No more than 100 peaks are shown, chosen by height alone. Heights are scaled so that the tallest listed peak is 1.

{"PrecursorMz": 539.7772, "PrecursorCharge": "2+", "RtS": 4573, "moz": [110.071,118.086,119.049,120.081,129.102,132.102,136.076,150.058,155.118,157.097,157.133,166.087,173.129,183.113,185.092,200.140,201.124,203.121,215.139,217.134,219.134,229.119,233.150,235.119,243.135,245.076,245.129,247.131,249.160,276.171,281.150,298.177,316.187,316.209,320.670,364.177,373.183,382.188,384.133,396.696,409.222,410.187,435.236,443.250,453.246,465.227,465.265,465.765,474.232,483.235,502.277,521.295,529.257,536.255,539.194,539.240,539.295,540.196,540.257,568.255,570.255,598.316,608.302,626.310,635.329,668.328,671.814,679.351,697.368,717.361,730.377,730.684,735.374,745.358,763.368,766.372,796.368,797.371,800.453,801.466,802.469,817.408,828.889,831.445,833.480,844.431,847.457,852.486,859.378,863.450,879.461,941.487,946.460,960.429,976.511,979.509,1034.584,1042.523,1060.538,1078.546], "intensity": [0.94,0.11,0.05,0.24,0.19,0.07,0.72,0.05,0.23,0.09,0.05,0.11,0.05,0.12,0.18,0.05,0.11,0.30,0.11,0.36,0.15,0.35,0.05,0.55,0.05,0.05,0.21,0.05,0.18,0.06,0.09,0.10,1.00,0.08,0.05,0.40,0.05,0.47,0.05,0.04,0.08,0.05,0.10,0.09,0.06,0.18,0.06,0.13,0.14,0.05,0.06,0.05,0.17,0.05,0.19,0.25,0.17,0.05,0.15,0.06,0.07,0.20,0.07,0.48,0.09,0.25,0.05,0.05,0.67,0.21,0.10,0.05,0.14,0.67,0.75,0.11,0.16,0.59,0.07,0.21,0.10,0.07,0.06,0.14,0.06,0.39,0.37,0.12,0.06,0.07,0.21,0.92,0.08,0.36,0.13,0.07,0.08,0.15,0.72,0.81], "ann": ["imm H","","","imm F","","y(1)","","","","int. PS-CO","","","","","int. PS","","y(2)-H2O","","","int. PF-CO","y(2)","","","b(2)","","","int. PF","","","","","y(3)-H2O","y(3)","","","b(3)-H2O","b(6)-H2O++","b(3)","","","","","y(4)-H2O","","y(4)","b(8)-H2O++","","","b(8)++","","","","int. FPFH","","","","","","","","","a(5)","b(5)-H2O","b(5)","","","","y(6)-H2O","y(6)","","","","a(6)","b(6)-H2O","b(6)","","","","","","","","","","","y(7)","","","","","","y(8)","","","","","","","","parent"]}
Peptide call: HPFPFHPSL [0.99]
Modified residues: none
Calculated monoisotopic mass: 1077.5396 Da
Precursor error: +0.2 ppm
Cleavages seen: 7 of 8
Protein's organism: Homo sapiens

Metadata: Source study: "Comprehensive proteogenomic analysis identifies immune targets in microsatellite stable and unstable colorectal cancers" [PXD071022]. This one is from Homo sapiens. The sample: material: primary tumor tissue (rectum); clinical group: rectum adenocarcinoma; extract: HLA class I peptides (W6/32 immunoprecipitation). These peptides were analyzed without prior protease digestion. The experiment used Orbitrap Ascend as its mass spectrometer.